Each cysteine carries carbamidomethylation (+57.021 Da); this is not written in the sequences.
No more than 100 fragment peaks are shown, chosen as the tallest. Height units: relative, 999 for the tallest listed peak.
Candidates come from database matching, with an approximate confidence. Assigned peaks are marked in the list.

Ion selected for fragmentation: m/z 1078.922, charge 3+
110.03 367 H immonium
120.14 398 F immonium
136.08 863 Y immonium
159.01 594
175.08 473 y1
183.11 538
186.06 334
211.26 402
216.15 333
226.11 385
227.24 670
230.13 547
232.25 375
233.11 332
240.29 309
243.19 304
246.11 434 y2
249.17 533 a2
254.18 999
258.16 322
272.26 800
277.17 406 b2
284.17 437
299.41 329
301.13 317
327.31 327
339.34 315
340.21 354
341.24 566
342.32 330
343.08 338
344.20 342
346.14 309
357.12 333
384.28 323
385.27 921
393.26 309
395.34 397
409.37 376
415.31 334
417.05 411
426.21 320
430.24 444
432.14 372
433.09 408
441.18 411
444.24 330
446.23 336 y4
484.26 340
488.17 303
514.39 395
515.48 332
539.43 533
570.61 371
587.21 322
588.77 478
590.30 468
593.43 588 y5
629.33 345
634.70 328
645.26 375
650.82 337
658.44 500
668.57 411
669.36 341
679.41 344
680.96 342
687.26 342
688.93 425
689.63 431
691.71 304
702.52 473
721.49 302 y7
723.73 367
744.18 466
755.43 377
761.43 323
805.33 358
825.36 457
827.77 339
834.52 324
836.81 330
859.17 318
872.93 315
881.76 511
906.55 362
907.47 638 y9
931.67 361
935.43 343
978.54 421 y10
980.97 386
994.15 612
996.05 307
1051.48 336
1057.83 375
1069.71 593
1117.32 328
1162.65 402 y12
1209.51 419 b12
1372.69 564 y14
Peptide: YLASPAAVGEHLADQLILPLALAGEGAFTVAR
Confidence: fairly confident, 90%
Formula: C148H236N38O43
Calculated mass: 3233.7448 Da
Explained intensity: 17%
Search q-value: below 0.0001
Observed mass: 3233.744 Da
Order taken from the database: Y1-L2, A3-L12, A13-L18, P19-L20, A21-L22, G24-E25, G26-A27, T29-V30

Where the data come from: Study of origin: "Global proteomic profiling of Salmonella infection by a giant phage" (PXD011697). The sample was obtained from Salmonella phage SPN3US. Experimental condition: material: cells; medium: M9CA medium with glucose. Proteins were subjected to digestion with trypsin. Acquisition was done on Orbitrap Fusion Lumos. Fragment tolerance: 0.5 m/z.